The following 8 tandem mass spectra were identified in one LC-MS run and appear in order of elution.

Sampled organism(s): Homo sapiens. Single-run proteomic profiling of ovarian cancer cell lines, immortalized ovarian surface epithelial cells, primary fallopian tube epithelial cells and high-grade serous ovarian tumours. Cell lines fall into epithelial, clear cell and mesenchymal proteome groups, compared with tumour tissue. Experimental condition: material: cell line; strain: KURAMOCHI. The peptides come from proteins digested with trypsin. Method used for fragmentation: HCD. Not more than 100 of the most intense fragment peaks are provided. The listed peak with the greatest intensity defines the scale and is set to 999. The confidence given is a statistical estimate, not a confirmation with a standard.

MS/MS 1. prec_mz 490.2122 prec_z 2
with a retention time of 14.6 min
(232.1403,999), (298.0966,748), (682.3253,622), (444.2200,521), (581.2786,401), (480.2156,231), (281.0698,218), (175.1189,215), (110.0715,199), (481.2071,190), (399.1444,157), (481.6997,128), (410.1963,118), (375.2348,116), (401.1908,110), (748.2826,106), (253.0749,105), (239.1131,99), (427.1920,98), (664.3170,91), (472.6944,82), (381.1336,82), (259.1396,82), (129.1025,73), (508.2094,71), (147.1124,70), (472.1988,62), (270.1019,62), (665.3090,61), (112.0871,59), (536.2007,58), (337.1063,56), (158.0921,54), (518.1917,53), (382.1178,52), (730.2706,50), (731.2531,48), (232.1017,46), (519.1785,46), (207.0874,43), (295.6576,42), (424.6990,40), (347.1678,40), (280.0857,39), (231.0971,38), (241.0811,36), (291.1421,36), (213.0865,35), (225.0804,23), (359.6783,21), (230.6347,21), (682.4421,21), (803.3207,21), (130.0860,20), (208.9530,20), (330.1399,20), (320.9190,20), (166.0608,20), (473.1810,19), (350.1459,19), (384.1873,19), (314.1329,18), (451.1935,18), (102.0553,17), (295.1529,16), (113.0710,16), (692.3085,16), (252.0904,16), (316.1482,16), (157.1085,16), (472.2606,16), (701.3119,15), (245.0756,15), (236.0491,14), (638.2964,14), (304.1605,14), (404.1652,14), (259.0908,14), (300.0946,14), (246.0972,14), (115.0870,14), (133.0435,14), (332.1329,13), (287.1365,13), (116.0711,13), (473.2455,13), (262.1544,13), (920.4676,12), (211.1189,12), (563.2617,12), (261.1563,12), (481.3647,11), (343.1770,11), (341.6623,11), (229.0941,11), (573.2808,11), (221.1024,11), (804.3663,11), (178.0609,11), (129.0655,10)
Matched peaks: y1 175.1189, y2 232.1403, y3 347.1678, y4 444.2200, y5 581.2786, y5^2+ 291.1421, y6 682.3253, y7^2+ 410.1963, b2 298.0966, b3 399.1444, b4 536.2007, b6 748.2826, y1-H2O 157.1085, y1-NH3 158.0921, y3-NH3 330.1399, y4-NH3 427.1920, y6-H2O 664.3170, y7-H2O^2+ 401.1908, b2-H2O 280.0857, b3-H2O 381.1336, b4-H2O 518.1917, b6-H2O 730.2706, a1 133.0435, a2 270.1019, a4 508.2094, prec-H2O^2+ 481.2071, prec-NH3^2+ 481.6997, internal-HT-CO 211.1189, internal-PD 213.0865, internal-HT-H2O 221.1024, internal-HT 239.1131, internal-HPD 350.1459, internal-THPD 451.1935, imm(H) 110.0715, imm(R-NH3) 112.0871
ID: C[Carbamidomethyl]HTHPDGR, 0.99
PTMs: carbamidomethylation on C1; Formula: C38H58N16O13S; Intensity explained: 71%; Precursor neutral mass: 978.410 Da; Order taken from the database: none

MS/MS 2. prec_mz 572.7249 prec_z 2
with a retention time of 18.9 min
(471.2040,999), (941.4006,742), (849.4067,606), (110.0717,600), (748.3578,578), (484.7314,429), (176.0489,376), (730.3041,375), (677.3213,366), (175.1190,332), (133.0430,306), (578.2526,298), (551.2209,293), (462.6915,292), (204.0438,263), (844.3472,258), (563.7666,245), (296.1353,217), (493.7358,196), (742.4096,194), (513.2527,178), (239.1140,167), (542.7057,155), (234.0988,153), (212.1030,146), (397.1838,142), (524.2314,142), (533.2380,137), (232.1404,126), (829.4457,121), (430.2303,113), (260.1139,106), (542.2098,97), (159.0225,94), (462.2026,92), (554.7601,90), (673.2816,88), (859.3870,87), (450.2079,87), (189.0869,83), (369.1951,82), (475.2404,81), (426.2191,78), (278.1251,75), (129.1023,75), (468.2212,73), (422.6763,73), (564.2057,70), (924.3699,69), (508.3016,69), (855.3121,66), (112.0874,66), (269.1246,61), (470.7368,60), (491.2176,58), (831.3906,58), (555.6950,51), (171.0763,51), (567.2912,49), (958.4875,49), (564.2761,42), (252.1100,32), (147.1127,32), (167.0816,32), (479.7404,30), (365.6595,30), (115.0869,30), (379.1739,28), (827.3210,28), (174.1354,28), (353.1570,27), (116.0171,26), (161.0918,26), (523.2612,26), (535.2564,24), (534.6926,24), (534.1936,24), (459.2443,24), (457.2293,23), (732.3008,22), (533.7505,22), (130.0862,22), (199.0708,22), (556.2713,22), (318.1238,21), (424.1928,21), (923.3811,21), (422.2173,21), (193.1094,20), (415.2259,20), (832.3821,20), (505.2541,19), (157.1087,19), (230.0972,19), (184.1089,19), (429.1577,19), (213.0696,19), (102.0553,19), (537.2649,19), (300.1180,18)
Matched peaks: y1 175.1190, y2 232.1404, y3 369.1951, y4 426.2191, y5 513.2527, y6 673.2816, y7 730.3041, y7^2+ 365.6595, y8 844.3472, y8^2+ 422.6763, y9 941.4006, y9^2+ 471.2040, b1 204.0438, y1-H2O 157.1087, y8-NH3 827.3210, y9-H2O 923.3811, y9-NH3 924.3699, y9-H2O^2+ 462.2026, y9-NH3^2+ 462.6915, a1 176.0489, prec-NH3^2+ 564.2057, internal-PN-CO 184.1089, internal-PN 212.1030, internal-GHG 252.1100, internal-PNG 269.1246, internal-PNGC[Carbamidomethyl] 429.1577, imm(H) 110.0717, imm(R-NH3) 112.0874, imm(C(cam)) 133.0430
ID: [Carbamyl]-C[Carbamidomethyl]PNGC[Carbamidomethyl]SGHGR, 0.99
PTMs: carbamylation on the N-terminus, carbamidomethylation on C1 and carbamidomethylation on C5; Formula: C41H65N19O16S2; Intensity explained: 46%; Precursor neutral mass: 1143.435 Da; Order taken from the database: none

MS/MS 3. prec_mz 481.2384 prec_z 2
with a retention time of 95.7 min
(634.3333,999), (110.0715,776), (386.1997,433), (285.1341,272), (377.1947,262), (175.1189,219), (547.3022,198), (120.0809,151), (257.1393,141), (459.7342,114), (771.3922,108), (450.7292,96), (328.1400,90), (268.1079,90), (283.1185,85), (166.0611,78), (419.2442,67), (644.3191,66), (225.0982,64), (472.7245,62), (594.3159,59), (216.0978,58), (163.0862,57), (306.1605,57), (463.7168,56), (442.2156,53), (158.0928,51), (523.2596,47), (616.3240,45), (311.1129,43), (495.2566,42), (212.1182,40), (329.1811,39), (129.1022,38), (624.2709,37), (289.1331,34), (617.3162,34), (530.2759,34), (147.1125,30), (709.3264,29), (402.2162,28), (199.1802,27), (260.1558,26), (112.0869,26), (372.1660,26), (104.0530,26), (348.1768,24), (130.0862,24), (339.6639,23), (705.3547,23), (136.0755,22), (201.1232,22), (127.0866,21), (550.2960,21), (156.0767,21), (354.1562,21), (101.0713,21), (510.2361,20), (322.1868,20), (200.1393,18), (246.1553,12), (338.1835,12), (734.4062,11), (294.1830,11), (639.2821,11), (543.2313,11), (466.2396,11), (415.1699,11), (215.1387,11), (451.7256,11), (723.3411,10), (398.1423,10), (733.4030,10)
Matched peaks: y1 175.1189, y2 306.1605, y3 419.2442, y4 547.3022, y5 634.3333, y6 771.3922, y6^2+ 386.1997, b2 328.1400, b3 415.1699, b4 543.2313, y1-NH3 158.0928, y2-NH3 289.1331, y3-NH3 402.2162, y4-NH3 530.2759, y5-H2O 616.3240, y6-H2O^2+ 377.1947, b5-NH3 639.2821, a1 163.0862, prec-NH3^2+ 472.7245, internal-SQ 216.0978, internal-HS 225.0982, internal-SQL 329.1811, internal-HSQL 466.2396, imm(Q) 101.0713, imm(M) 104.0530, imm(H) 110.0715, imm(R-NH3) 112.0869, imm(F) 120.0809
ID: [Carbamyl]-FHSQLMR, 0.99
PTMs: carbamylation on the N-terminus; Formula: C41H64N14O11S; Intensity explained: 67%; Precursor neutral mass: 960.462 Da; Order taken from the database: none

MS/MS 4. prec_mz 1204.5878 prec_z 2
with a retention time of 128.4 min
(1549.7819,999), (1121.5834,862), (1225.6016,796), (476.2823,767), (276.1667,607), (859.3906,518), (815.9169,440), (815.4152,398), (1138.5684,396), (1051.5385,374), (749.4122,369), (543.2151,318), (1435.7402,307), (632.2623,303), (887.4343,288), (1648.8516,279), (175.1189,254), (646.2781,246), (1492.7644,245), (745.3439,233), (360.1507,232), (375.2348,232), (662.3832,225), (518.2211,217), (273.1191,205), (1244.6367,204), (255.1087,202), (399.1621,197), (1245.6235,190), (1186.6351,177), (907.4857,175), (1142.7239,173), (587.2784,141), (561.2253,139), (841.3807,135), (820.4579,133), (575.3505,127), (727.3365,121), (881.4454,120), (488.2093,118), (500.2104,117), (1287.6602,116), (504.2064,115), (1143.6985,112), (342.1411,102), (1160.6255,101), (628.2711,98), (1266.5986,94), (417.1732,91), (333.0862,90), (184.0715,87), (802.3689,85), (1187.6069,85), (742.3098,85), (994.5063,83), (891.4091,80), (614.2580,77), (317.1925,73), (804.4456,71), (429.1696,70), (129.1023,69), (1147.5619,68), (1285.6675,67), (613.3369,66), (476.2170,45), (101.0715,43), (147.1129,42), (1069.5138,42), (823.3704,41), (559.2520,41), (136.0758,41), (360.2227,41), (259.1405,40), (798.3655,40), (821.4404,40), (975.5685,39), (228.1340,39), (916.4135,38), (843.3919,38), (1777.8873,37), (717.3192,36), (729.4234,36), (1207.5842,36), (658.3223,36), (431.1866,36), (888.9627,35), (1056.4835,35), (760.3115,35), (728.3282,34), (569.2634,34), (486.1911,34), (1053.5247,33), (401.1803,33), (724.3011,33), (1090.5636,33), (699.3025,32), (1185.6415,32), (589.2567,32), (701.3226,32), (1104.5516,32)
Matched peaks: y1 175.1189, y2 276.1667, y3 375.2348, y4 476.2823, y5 575.3505, y6 662.3832, y7 749.4122, y8 820.4579, y9 907.4857, y11 1051.5385, y12 1138.5684, y13 1225.6016, y15 1435.7402, y16 1492.7644, y17 1549.7819, y18 1648.8516, y19^2+ 888.9627, y26^2+ 1147.5619, b3 273.1191, b4 360.1507, b5 417.1732, b6 504.2064, b7 561.2253, b8 632.2623, b10 859.3906, b11 916.4135, y2-NH3 259.1405, y13-H2O 1207.5842, y18-H2O^2+ 815.9169, b2-H2O 184.0715, b3-H2O 255.1087, b4-H2O 342.1411, b5-H2O 399.1621, b6-H2O 486.1911, b7-H2O 543.2151, b8-H2O 614.2580, b9-H2O 742.3098, b10-H2O 841.3807, internal-QV 228.1340, imm(Q) 101.0715
ID: [Carbamyl]-ASASGSGAQVGGPISSGSSASSVTVTR, 0.99
PTMs: carbamylation on the N-terminus; Formula: C95H162N32O41; Intensity explained: 62%; Precursor neutral mass: 2407.161 Da; Order taken from the database: S2-A3, P13-I14, G17-S18

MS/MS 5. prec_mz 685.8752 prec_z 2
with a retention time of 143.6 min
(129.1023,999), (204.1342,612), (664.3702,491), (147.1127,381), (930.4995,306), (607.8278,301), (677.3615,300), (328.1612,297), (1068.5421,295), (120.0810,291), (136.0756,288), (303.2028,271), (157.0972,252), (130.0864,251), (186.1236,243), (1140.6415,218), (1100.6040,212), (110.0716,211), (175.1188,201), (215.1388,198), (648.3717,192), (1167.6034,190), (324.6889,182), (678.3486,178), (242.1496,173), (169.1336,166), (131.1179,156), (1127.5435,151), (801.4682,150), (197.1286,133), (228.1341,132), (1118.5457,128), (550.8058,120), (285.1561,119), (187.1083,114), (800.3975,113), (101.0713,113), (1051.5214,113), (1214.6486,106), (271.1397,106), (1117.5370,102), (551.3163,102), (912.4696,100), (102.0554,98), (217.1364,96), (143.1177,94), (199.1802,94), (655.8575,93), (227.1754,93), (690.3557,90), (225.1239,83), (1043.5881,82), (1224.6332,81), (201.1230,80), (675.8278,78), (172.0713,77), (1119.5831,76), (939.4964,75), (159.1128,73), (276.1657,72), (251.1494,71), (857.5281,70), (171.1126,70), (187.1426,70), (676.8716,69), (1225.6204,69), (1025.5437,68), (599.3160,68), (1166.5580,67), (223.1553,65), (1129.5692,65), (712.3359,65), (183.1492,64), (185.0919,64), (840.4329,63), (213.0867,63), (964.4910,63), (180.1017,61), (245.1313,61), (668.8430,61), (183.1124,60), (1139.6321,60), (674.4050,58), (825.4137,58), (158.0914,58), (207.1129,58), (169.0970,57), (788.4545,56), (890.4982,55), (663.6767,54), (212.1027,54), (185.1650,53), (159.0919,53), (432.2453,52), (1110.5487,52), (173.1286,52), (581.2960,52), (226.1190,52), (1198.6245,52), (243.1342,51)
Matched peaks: y1 147.1127, y2 204.1342, y3 303.2028, y4 432.2453, y8 930.4995, y9 1043.5881, y10 1100.6040, y10^2+ 550.8058, y11 1214.6486, y11^2+ 607.8278, b1 157.0972, b2 271.1397, b3 328.1612, b7 840.4329, b8 939.4964, b9 1068.5421, b10 1167.6034, b11 1224.6332, y1-NH3 130.0864, y2-H2O 186.1236, y2-NH3 187.1083, y11-NH3^2+ 599.3160, b9-NH3 1051.5214, a1 129.1023, prec-H2O^2+ 676.8716, prec-NH3^2+ 677.3615, internal-GL-CO 143.1177, internal-GL 171.1126, internal-NG 172.0713, internal-LE-CO 215.1388, internal-LE-H2O 225.1239, internal-LE 243.1342, internal-NGL 285.1561, imm(E) 102.0554
ID: [Carbamyl]-LNGLENRVEVGK, 0.99
PTMs: carbamylation on the N-terminus; Formula: C57H99N19O20; Intensity explained: 50%; Precursor neutral mass: 1369.736 Da; Order taken from the database: E5-R7

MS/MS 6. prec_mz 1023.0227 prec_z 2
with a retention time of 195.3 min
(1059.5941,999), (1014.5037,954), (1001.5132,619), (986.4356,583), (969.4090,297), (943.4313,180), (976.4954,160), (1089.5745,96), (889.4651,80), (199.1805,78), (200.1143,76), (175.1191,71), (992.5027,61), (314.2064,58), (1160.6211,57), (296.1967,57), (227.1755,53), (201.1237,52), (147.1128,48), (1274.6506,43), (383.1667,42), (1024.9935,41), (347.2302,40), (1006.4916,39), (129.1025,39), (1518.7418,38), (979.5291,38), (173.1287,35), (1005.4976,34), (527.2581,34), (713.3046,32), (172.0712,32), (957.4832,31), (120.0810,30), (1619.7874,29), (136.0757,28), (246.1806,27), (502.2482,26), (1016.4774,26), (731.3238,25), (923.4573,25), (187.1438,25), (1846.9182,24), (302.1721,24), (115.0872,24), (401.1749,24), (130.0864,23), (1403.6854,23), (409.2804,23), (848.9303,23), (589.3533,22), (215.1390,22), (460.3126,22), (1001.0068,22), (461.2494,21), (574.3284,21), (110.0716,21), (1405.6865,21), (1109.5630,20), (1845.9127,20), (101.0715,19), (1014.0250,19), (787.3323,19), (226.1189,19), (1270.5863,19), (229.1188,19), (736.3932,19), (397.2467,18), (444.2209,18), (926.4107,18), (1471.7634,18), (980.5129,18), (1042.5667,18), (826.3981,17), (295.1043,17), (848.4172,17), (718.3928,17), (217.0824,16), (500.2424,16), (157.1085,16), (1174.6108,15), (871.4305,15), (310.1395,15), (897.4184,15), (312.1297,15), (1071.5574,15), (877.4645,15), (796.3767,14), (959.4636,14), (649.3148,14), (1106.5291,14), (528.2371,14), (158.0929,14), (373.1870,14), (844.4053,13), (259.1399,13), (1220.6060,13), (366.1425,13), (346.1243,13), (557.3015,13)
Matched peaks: y1 175.1191, y5 461.2494, y6 574.3284, y10 1059.5941, y11 1174.6108, y13 1405.6865, y17 1845.9127, y17^2+ 923.4573, b1 200.1143, b4 527.2581, b8 986.4356, y1-H2O 157.1085, y1-NH3 158.0929, y2-NH3 259.1399, y5-NH3 444.2209, y6-NH3 557.3015, y10-NH3 1042.5667, b8-NH3 969.4090, prec-NH3^2+ 1014.5037, internal-II-CO 199.1805, internal-PQ 226.1189, internal-II 227.1755, internal-PQF 373.1870, imm(Q) 101.0715, imm(F) 120.0810, y17 isotope 1846.9182
ID: [Carbamyl]-RPTEIC[Carbamidomethyl]ADPQFIIGGATR, 0.90
PTMs: carbamylation on the N-terminus and carbamidomethylation on C6; Formula: C87H141N27O28S; Intensity explained: 54%; Precursor neutral mass: 2044.031 Da; Order taken from the database: P2-E4, C6-A7, P9-I12, G14-T17

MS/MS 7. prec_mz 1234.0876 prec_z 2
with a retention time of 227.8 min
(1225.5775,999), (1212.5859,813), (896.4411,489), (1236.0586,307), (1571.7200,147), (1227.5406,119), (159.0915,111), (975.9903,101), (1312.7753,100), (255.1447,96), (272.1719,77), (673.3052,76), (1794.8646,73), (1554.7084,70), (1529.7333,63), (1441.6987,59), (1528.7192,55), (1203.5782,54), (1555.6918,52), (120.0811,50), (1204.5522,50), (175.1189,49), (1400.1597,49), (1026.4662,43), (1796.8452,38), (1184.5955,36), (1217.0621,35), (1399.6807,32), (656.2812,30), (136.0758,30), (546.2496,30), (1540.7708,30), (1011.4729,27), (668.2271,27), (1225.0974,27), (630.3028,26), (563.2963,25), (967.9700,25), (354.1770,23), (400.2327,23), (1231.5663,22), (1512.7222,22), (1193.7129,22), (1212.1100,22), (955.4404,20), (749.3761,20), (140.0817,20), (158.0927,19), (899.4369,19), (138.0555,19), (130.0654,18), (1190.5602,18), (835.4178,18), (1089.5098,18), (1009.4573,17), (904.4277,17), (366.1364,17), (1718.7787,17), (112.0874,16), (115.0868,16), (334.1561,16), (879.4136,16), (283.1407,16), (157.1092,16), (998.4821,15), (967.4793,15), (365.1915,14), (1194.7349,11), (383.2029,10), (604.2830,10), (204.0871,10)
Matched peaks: y1 175.1189, y2 272.1719, y3 400.2327, y4 563.2963, y5 749.3761, y6 896.4411, y7 1011.4729, y9 1231.5663, y11 1441.6987, y12 1512.7222, y16 1794.8646, y17^2+ 975.9903, b5 673.3052, b9 955.4404, b10 1026.4662, b15 1571.7200, b16 1718.7787, y1-H2O 157.1092, y1-NH3 158.0927, y2-NH3 255.1447, y3-NH3 383.2029, y6-NH3 879.4136, y17-NH3^2+ 967.4793, b5-NH3 656.2812, b10-NH3 1009.4573, b15-NH3 1554.7084, b19-H2O^2+ 1089.5098, a10 998.4821, prec-H2O^2+ 1225.0974, prec-NH3^2+ 1225.5775, internal-PGGA 283.1407, internal-FW 334.1561, internal-PGGAA 354.1770, imm(R-NH3) 112.0874, imm(F) 120.0811, imm(Y) 136.0758, imm(W) 159.0915
ID: [Carbamyl]-GTWERPGGAAPLGYDFWYQPR, 0.99
PTMs: carbamylation on the N-terminus; Formula: C115H155N31O31; Intensity explained: 57%; Precursor neutral mass: 2466.161 Da; Order taken from the database: G1-E4, P6-A9, P11-L12, G13-Y14

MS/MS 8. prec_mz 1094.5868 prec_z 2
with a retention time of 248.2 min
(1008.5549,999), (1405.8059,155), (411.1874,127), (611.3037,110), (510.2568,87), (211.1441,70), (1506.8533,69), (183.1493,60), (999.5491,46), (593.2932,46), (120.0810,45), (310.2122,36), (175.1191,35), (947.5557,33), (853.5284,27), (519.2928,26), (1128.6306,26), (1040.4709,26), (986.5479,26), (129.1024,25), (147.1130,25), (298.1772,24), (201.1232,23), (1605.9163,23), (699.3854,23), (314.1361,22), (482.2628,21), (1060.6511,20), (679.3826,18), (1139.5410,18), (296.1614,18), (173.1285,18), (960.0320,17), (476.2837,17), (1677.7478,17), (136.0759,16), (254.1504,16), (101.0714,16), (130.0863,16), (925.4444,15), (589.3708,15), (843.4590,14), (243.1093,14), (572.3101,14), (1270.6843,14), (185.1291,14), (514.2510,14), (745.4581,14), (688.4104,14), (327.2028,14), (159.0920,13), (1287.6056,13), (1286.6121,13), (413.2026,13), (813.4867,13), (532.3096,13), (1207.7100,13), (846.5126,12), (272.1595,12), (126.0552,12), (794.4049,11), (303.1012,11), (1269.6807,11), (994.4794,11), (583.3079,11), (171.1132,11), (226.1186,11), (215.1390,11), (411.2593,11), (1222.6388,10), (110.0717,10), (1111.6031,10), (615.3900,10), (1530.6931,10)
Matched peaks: y1 175.1191, y4 476.2837, y5 589.3708, y7 745.4581, y8 846.5126, y9 947.5557, y10 1060.6511, y11 1207.7100, y13 1405.8059, y14 1506.8533, y15 1605.9163, y18^2+ 960.0320, y19^2+ 1008.5549, y19-H2O^2+ 999.5491, internal-VT-CO 173.1285, internal-VT 201.1232, internal-LT 215.1390, internal-PPT 296.1614, internal-VTP 298.1772, internal-PTD 314.1361, internal-PPTD 411.1874, internal-PTDV 413.2026, internal-PPTDV 510.2568, internal-PTDVT 514.2510, internal-PPTDVT 611.3037, imm(F) 120.0810
ID: [Carbamyl]-EPPTDVTPTFLTTGVLSTLR, 0.99
PTMs: carbamylation on the N-terminus; Formula: C97H158N24O33; Intensity explained: 69%; Precursor neutral mass: 2187.159 Da; Order taken from the database: P3-D5, P8-T9, G14-V15, S17-L19